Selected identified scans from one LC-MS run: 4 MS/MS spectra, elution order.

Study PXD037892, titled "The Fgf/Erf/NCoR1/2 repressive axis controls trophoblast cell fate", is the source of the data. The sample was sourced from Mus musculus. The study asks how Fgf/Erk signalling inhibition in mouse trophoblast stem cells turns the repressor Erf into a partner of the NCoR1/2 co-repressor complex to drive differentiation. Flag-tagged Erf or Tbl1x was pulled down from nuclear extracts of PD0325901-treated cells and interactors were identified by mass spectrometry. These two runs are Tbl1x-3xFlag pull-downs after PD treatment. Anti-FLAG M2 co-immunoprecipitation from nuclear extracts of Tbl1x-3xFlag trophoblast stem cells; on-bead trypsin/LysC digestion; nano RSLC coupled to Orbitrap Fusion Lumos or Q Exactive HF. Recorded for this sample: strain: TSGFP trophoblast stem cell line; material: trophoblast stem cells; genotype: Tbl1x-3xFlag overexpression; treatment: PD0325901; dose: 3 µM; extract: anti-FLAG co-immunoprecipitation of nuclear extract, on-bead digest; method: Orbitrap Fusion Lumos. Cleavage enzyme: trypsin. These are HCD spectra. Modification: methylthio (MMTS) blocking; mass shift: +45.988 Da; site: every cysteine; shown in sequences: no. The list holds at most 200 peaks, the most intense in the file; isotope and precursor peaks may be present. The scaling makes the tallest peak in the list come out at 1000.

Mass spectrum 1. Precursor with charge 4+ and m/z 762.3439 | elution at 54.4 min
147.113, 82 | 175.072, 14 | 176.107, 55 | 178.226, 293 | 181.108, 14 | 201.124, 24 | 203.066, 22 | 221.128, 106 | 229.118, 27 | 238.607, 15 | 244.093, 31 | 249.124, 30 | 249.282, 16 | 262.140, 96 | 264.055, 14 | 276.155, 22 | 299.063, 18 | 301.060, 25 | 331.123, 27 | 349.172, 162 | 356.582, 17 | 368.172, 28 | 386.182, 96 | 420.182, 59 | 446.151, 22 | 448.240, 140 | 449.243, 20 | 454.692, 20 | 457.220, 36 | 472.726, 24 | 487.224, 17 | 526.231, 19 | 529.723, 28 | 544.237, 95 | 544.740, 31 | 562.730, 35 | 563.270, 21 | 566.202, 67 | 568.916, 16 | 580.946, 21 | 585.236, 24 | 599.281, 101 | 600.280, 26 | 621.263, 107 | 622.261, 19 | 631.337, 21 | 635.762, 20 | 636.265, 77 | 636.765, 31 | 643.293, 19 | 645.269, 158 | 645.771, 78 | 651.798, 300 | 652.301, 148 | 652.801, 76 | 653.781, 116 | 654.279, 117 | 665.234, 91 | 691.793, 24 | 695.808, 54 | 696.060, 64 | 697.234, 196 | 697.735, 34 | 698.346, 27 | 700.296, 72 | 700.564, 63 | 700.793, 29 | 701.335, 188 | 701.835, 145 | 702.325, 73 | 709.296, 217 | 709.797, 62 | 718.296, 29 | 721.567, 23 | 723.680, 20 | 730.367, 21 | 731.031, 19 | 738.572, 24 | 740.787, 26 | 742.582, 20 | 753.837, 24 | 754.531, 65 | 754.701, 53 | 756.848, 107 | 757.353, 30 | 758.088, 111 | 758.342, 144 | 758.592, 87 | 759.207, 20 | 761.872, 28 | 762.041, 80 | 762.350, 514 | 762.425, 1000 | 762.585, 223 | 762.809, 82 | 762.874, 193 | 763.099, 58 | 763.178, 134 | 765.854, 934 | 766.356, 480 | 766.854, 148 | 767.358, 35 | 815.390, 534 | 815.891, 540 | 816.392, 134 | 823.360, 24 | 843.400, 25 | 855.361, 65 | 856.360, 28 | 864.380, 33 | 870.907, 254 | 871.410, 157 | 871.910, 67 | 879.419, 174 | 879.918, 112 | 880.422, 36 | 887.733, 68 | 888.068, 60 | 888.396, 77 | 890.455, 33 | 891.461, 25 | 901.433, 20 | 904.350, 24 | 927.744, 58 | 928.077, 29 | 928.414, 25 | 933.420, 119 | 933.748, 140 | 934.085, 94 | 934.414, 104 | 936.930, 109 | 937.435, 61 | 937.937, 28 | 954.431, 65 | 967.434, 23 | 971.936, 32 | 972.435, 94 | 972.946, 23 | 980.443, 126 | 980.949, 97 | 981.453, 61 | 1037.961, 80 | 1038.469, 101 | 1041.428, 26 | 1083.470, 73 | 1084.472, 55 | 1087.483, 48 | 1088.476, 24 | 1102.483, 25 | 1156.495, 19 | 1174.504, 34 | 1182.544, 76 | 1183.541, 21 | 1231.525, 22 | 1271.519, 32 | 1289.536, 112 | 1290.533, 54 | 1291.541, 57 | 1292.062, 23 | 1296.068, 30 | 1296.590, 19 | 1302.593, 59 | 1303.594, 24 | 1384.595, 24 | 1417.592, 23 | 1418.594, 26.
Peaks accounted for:
  147.113 y1 +K
  262.140 y2 +D
  349.172 y3 +S
  448.240 y4 +V
  563.270 y5 +D
  1302.593 y11
  651.798 y11++
  701.335 y12++ +V
  765.854 y13++ +E
  815.390 y14++ +V
  879.419 y15++ +Q
  936.930 y16++ +D
  980.443 y17++ +S
  1037.961 y18++ +D
  1102.483 y19++ +E
  1231.525 y21++ +EE
  887.733 y23+++ +AK
  933.420 y24+++ +H
  249.124 b2 +FT
  386.182 b3 +H
  457.220 b4 +A
  843.400 b7 +KEE
  972.435 b8 +E
  1087.483 b9 +D
  544.237 b9++
  1174.504 b10 +S
  1289.536 b11 +D
  645.269 b11++
  1417.592 b12 +Q
  709.296 b12++
  823.360 b14++ +VE
  643.293 y11-NH3++
  756.848 y13-H2O++
  870.907 y15-NH3++
  971.936 y17-NH3++
  368.172 b3-H2O
  954.431 b8-H2O
  1156.495 b10-H2O
  1271.519 b11-H2O
  636.265 b11-H2O++
  700.296 b12-H2O++
  864.380 b15-NH3++
  1291.541 b22-NH3++
  1384.595 b24-NH3++
  221.128 a2
  758.088 precursor-NH3++++
  175.072 internal-DS-CO
  201.124 internal-VE-CO
  203.066 internal-DS
  229.118 internal-VE
  244.093 internal-DQ
  331.123 internal-SDQ
  446.151 internal-DSDQ
  449.243 y4 iso1
  544.740 b9++ iso1
  636.765 b11-H2O++ iso1
  645.771 b11++ iso1
  652.301 y11++ iso1
  652.801 y11++ iso2
  700.793 b12-H2O++ iso1
  701.835 y12++ iso1
  709.797 b12++ iso1
  757.353 y13-H2O++ iso1
  758.342 precursor-NH3++++ iso1
  758.592 precursor-NH3++++ iso2
  766.356 y13++ iso1
  766.854 y13++ iso2
  767.358 y13++ iso3
  815.891 y14++ iso1
  816.392 y14++ iso2
  871.410 y15-NH3++ iso1
  871.910 y15-NH3++ iso2
  879.918 y15++ iso1
  880.422 y15++ iso2
  888.068 y23+++ iso1
  888.396 y23+++ iso2
  933.748 y24+++ iso1
  934.085 y24+++ iso2
  934.414 y24+++ iso3
  937.435 y16++ iso1
  937.937 y16++ iso2
  980.949 y17++ iso1
  981.453 y17++ iso2
  1038.469 y18++ iso1
  1290.533 b11 iso1
  1303.594 y11 iso1
  1418.594 b12 iso1
Peptide: FTHAKEEEDSDQVEVPRDQENDVSDK, probability 0.99
Monoisotopic mass: 3045.3435 Da

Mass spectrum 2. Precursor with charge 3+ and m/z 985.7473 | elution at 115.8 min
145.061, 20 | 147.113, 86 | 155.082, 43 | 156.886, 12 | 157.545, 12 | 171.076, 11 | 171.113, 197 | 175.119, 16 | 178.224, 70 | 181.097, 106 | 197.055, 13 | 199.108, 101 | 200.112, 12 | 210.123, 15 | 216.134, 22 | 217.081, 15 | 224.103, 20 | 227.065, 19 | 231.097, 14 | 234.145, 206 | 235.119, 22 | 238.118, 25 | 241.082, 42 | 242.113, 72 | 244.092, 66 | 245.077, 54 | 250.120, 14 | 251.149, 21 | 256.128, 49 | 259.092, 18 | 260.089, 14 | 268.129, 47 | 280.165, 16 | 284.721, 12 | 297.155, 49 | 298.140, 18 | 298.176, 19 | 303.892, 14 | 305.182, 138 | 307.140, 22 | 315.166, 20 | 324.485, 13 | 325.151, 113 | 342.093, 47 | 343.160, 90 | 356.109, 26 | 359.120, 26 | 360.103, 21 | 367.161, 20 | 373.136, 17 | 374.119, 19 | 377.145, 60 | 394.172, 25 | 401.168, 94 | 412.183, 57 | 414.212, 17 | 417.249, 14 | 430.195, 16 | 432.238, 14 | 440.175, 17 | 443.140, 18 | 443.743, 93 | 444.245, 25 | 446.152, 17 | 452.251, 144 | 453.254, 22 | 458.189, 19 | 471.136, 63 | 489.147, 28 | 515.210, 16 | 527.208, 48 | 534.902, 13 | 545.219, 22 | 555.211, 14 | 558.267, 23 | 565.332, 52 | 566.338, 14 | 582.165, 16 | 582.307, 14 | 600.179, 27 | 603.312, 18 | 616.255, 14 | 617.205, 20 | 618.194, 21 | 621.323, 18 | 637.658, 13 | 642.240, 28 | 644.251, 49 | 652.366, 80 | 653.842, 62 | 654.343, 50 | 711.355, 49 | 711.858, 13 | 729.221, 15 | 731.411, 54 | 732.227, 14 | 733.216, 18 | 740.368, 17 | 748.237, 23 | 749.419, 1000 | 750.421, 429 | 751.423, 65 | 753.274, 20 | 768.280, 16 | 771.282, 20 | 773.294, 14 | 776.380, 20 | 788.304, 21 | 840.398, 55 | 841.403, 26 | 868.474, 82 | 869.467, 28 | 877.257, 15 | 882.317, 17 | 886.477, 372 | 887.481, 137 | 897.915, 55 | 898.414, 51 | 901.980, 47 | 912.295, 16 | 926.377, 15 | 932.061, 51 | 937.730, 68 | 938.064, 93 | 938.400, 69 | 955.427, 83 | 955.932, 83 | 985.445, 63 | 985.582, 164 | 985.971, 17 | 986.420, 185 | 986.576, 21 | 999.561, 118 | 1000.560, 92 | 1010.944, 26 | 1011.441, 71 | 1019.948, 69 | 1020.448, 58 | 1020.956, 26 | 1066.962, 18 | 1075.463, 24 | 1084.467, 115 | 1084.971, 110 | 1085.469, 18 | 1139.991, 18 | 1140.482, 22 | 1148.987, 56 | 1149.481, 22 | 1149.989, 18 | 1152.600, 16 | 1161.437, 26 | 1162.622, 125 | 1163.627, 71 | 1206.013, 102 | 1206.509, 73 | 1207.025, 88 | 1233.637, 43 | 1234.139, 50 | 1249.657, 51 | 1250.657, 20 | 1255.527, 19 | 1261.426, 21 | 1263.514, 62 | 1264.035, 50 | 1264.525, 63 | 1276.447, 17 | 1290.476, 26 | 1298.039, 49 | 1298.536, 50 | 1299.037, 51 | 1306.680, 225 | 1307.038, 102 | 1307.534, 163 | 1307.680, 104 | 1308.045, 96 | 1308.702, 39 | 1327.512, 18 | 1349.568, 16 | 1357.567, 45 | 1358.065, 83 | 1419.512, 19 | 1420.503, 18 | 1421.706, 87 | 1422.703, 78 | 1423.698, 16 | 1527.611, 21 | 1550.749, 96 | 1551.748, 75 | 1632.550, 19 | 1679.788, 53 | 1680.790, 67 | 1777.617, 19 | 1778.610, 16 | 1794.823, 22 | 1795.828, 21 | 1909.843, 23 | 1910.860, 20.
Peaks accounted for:
  147.113 y1 +K
  234.145 y2 +S
  305.182 y3 +A
  452.251 y4 +F
  565.332 y5 +L
  652.366 y6 +S
  749.419 y7 +P
  886.477 y8 +H
  443.743 y8++
  999.561 y9 +L
  1162.622 y10 +Y
  1249.657 y11 +S
  1306.680 y12 +G
  653.842 y12++
  1421.706 y13 +D
  711.355 y13++
  1550.749 y14 +E
  1679.788 y15 +E
  840.398 y15++
  1794.823 y16 +D
  897.915 y16++
  1909.843 y17 +D
  955.427 y17++
  1019.948 y18++ +E
  1084.467 y19++ +E
  1148.987 y20++ +E
  1206.013 y21++ +N
  1263.514 y22++ +D
  1307.038 y23++ +S
  1357.567 y24++ +T
  937.730 y25+++ +P
  145.061 b2 +SG
  242.113 b3 +P
  343.160 b4 +T
  430.195 b5 +S
  545.219 b6 +D
  788.304 b8 +NE
  1276.447 b12
  216.134 y2-H2O
  731.411 y7-H2O
  868.474 y8-H2O
  1010.944 y18-H2O++
  1011.441 y18-NH3++
  1075.463 y19-H2O++
  1139.991 y20-H2O++
  1298.039 y23-H2O++
  224.103 b3-H2O
  325.151 b4-H2O
  412.183 b5-H2O
  527.208 b6-H2O
  642.240 b7-NH3
  771.282 b8-NH3
  315.166 a4
  155.082 internal-GP
  171.113 internal-PT-CO
  181.097 internal-PT-H2O
  199.108 internal-PT
  217.081 internal-ED-CO
  227.065 internal-ED-H2O
  231.097 internal-EE-CO
  235.119 internal-HP
  238.118 internal-GPT-H2O
  241.082 internal-EE-H2O
  244.092 internal-NE
  245.077 internal-ED
  251.149 internal-LH
  256.128 internal-GPT
  259.092 internal-EE
  260.089 internal-DGS
  280.165 internal-PSL-H2O
  298.176 internal-PSL
  342.093 internal-EDD-H2O
  356.109 internal-EED-H2O
  359.120 internal-DNE
  360.103 internal-EDD
  373.136 internal-NEE
  374.119 internal-EED
  401.168 internal-PTSD
  414.212 internal-YLH
  446.152 internal-SDNE
  489.147 internal-EEDD
  515.210 internal-PTSDN
  603.312 internal-PSLFAS
  644.251 internal-PTSDNE
  200.112 internal-PT iso1
  444.245 y8++ iso1
  453.254 y4 iso1
  566.338 y5 iso1
  654.343 y12++ iso1
  711.858 y13++ iso1
  750.421 y7 iso1
  751.423 y7 iso2
  887.481 y8 iso1
  898.414 y16++ iso1
  938.064 y25+++ iso1
  938.400 y25+++ iso2
  955.932 y17++ iso1
  1000.560 y9 iso1
  1020.448 y18++ iso1
  1020.956 y18++ iso2
  1084.971 y19++ iso1
  1085.469 y19++ iso2
  1140.482 y20-H2O++ iso1
  1149.481 y20++ iso1
  1149.989 y20++ iso2
  1163.627 y10 iso1
  1206.509 y21++ iso1
  1250.657 y11 iso1
  1298.536 y23-H2O++ iso1
  1299.037 y23-H2O++ iso2
  1307.534 y23++ iso1
  1307.680 y12 iso1
  1308.045 y23++ iso2
  1358.065 y24++ iso1
  1422.703 y13 iso1
  1423.698 y13 iso2
  1551.748 y14 iso1
  1680.790 y15 iso1
  1795.828 y16 iso1
  1910.860 y17 iso1
Peptide: SGPTSDNEEEDDEEDGSYLHPSLFASK, probability 0.99
Monoisotopic mass: 2954.2214 Da

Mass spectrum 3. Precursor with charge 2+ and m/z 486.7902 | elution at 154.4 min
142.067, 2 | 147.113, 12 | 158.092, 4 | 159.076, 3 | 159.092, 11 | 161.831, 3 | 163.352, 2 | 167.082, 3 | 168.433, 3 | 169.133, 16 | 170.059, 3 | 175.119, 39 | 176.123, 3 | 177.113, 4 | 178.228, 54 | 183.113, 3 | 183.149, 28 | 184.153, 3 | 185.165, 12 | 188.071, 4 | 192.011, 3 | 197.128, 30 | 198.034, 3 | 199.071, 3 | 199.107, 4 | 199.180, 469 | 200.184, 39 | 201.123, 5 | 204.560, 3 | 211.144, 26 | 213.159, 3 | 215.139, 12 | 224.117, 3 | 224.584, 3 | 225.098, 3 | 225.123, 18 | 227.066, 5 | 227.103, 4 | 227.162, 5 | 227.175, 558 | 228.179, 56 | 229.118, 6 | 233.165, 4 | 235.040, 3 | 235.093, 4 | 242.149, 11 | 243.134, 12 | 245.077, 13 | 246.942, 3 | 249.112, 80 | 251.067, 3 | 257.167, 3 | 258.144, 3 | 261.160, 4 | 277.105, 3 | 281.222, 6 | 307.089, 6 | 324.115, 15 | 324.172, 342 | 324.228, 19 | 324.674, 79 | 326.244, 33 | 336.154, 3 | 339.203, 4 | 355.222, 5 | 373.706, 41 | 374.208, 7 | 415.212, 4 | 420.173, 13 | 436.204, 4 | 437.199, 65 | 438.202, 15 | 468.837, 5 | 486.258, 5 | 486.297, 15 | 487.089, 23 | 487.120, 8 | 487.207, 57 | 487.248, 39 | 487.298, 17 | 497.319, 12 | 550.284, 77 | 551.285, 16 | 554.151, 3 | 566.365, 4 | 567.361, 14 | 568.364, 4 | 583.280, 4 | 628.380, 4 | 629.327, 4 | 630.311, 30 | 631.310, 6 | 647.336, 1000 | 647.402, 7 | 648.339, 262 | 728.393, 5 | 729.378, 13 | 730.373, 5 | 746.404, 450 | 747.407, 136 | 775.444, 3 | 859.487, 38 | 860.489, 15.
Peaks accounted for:
  175.119 y1 +R
  324.115 y2 +C
  437.199 y3 +L
  550.284 y4 +L
  647.336 y5 +P
  324.172 y5++
  746.404 y6 +V
  373.706 y6++
  859.487 y7 +I
  227.175 b2 +LI
  326.244 b3 +V
  158.092 y1-NH3
  307.089 y2-NH3
  420.173 y3-NH3
  630.311 y5-NH3
  729.378 y6-NH3
  199.180 a2
  169.133 internal-VP-CO
  183.149 internal-PL-CO
  185.165 internal-IV-CO
  197.128 internal-VP
  211.144 internal-PL
  213.159 internal-IV
  324.228 internal-PLL
  176.123 y1 iso1
  184.153 internal-PL-CO iso1
  200.184 a2 iso1
  228.179 b2 iso1
  324.674 y5++ iso1
  374.208 y6++ iso1
  438.202 y3 iso1
  551.285 y4 iso1
  631.310 y5-NH3 iso1
  648.339 y5 iso1
  747.407 y6 iso1
  860.489 y7 iso1
Peptide: LIVPLLCR, probability 0.99
Monoisotopic mass: 971.5660 Da

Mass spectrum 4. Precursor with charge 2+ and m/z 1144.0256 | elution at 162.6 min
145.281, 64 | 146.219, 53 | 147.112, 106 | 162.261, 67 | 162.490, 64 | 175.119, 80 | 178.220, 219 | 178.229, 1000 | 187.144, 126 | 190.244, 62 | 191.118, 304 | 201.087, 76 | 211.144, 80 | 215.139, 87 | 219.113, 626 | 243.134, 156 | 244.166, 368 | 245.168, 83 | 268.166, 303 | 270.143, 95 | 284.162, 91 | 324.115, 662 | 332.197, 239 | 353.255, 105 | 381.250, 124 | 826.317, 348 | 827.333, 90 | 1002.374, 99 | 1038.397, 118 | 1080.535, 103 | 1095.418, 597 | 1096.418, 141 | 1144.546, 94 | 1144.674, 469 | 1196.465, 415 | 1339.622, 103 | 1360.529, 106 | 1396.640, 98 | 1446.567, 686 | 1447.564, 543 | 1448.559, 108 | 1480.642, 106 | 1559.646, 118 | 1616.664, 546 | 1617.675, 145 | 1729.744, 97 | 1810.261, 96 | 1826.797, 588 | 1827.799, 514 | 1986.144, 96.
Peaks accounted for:
  175.119 y1 +R
  324.115 y2 +C
  826.317 y7
  1038.397 y9 +PD
  1095.418 y10 +G
  1196.465 y11 +T
  1446.567 y13 +SY
  1559.646 y14 +L
  1616.664 y15 +G
  1729.744 y16 +L
  1826.797 y17 +P
  219.113 b2 +AF
  332.197 b3 +L
  191.118 a2
  211.144 internal-PL
  215.139 internal-LE-CO
  243.134 internal-LE
  268.166 internal-PLG
  381.250 internal-PLGL
  1096.418 y10 iso1
  1447.564 y13 iso1
  1448.559 y13 iso2
  1617.675 y15 iso1
  1827.799 y17 iso1
Peptide: AFLEPLGLSYTGPDNSSVDCR, probability 0.99
Monoisotopic mass: 2286.0297 Da